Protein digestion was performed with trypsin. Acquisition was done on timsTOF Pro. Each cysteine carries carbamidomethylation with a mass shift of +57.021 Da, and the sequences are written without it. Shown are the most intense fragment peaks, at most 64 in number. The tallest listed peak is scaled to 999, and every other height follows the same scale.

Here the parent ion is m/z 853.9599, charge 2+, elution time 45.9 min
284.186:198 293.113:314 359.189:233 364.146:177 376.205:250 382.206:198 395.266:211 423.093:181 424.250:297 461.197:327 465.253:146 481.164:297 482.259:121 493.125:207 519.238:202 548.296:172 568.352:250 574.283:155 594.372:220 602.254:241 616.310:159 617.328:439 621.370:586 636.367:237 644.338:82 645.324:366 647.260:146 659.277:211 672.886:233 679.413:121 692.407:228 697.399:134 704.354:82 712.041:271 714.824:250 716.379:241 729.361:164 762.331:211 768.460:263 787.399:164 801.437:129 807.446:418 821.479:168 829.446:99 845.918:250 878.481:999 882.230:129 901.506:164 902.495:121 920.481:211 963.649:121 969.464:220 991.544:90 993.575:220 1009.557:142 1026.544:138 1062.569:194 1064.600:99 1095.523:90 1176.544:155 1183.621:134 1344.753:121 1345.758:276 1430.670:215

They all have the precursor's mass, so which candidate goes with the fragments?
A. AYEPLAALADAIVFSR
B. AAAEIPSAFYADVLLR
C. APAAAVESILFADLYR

Candidate A, AYEPLAALADAIVFSR. Matched fragment ions of the b and y series: 10 for A, 0 for B and 1 for C.

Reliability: high
Peak annotations: 878.481 (y8+) | 621.370 (y5+) | 617.328 (a6+) | 807.446 (y7+) | 645.324 (b6+) | 461.197 (b4+) | 692.407 (y6+) | 364.146 (b3+) | 574.283 (b5+) | 829.446 (b8+) | 991.544 (y9+)